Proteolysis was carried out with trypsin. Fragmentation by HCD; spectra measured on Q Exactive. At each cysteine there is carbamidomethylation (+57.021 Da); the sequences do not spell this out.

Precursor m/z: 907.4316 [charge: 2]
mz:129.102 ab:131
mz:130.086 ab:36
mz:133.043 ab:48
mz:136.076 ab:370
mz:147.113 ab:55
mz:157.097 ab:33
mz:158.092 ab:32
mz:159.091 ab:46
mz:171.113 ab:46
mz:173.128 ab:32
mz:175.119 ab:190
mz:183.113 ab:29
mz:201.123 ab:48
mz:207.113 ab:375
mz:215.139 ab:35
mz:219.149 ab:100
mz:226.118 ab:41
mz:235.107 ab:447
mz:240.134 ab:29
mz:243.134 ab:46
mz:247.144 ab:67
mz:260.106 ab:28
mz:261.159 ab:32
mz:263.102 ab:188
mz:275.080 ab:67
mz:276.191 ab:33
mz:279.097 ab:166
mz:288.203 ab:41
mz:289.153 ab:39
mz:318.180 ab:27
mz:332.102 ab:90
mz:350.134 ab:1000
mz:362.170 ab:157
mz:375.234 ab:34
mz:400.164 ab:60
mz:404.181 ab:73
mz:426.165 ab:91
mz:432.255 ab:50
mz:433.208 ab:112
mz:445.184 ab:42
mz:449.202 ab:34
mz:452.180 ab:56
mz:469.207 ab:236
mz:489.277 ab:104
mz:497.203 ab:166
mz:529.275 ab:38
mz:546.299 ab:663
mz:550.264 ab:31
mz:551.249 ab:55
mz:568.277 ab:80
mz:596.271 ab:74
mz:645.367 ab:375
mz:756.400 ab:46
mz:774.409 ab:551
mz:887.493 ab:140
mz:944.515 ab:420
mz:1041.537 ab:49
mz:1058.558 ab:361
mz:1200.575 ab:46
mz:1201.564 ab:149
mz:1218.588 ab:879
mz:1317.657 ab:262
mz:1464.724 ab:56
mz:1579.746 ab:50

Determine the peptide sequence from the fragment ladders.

With m/z 907.4316 and charge 2+, the precursor has a neutral mass of 1812.849 Da.

y ladder (C-terminus first), start = water + proton (19.018):
y1 175.119: +156.101 = R
y2 288.203: +113.084 = L/I
y3 375.234: +87.031 = S
y4 432.255: +57.021 = G
y5 489.277: +57.022 = G
y6 546.299: +57.022 = G
y7 645.367: +99.068 = V
y8 774.409: +129.042 = E
y9 887.493: +113.084 = L/I
y10 944.515: +57.022 = G
y11 1058.558: +114.043 = N
y12 1218.588: +160.030 = C(+57.02)
y13 1317.657: +99.069 = V
y14 1464.724: +147.067 = F
y15 1579.746: +115.022 = D
What remains between the final y ion and the whole peptide (MH+)? 234.11 = maybe A + Y, or F + S, or H + P; order not shown

The b series is read from the N-terminus and starts from a proton (1.007):
b2 235.107: +234.100 = maybe A + Y, or F + S, or H + P; order not shown
b3 350.134: +115.027 = D
b4 497.203: +147.069 = F
b5 596.271: +99.068 = V

From these steps alone: [234.100 Da]DFVCNGLEVGGGSLR. Any L could be I.

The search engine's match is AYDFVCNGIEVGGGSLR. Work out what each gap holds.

AY accounts for the 234.100 gap (calc. 234.100).
Whole peptide: calculated 1812.846 Da, measured 1812.849.

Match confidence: 0.99
Fragment annotation: 129.10 = int. VG-28 | 133.04 = imm(C(cam)) | 136.08 = imm(Y) | 157.10 = int. VG | 158.09 = y1-17 | 171.11 = int. GI | 173.13 = int. SL-28 | 175.12 = y1 | 183.11 = int. SL-18 | 201.12 = int. SL | 207.11 = a2 | 215.14 = int. IE-28 | 219.15 = int. FV-28 | 235.11 = b2 | 243.13 = int. IE | 247.14 = int. FV | 260.11 = int. VC | 263.10 = int. DF | 275.08 = int. CN | 279.10 = int. YD | 288.20 = y2 | 332.10 = int. CNG | 350.13 = b3 | 362.17 = int. DFV | 375.23 = y3 | 426.17 = int. YDF | 432.26 = y4 | 445.18 = int. CNGI | 469.21 = a4 | 489.28 = y5 | 497.20 = b4 | 529.28 = y6-17 | 546.30 = y6 | 568.28 = a5 | 596.27 = b5 | 645.37 = y7 | 756.40 = y8-18 | 774.41 = y8 | 887.49 = y9 | 944.52 = y10 | 1041.54 = y11-17 | 1058.56 = y11 | 1200.58 = y12-18 | 1201.56 = y12-17 | 1218.59 = y12 | 1317.66 = y13 | 1464.72 = y14 | 1579.75 = y15